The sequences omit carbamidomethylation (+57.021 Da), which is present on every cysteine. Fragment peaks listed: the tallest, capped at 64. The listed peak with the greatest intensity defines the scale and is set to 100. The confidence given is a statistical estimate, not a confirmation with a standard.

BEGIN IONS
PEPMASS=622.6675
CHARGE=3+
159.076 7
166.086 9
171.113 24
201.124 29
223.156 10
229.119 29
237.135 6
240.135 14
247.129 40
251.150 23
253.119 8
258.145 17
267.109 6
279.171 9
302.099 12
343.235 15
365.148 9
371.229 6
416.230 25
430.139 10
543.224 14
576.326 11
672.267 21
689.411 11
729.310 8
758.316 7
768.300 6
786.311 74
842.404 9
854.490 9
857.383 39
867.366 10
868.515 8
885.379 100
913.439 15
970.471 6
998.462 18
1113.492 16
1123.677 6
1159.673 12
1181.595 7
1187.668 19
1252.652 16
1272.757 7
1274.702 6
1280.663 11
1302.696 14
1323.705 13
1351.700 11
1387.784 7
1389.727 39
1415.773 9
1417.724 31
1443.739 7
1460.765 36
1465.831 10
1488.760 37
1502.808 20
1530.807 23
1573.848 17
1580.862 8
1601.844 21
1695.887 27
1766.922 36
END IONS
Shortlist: {"VADDLNDRLPKNVHLF": "99%"}
PTMs: none
Precursor error: +0.6 ppm
Backbone bonds with an ion: 10 of 15
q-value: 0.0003
Source protein: UDP-glucuronosyltransferase (ugt-62, Q21603)
Position in protein: 339-354
Protein's organism: Caenorhabditis elegans
Precursor neutral mass: 1864.981 Da
Peaks accounted for:
166.086: y1
171.113: b2
258.145: a3
279.171: y2
416.230: y3
854.490: y7
1123.677: y9
1323.705: a12
1351.700: b12
1465.831: y12
1580.862: y13
1695.887: y14
1766.922: y15

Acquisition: The sample under study is from Caenorhabditis elegans. Sample conditions: strain: syp-4::ha(ie29); gfp::cosa-1(meIs8); genotype: HA-tagged SYP-4, GFP-tagged COSA-1; material: meiotic nuclei from germline; time: young adult (48 hours after L1); medium: peptone-enriched nematode growth medium with E. coli OP50; treatment: bait: anti-HA antibody (SYP-4::HA); extract: anti-HA immunoprecipitation, in-gel digestion. Enzyme used for proteolysis: chymotrypsin.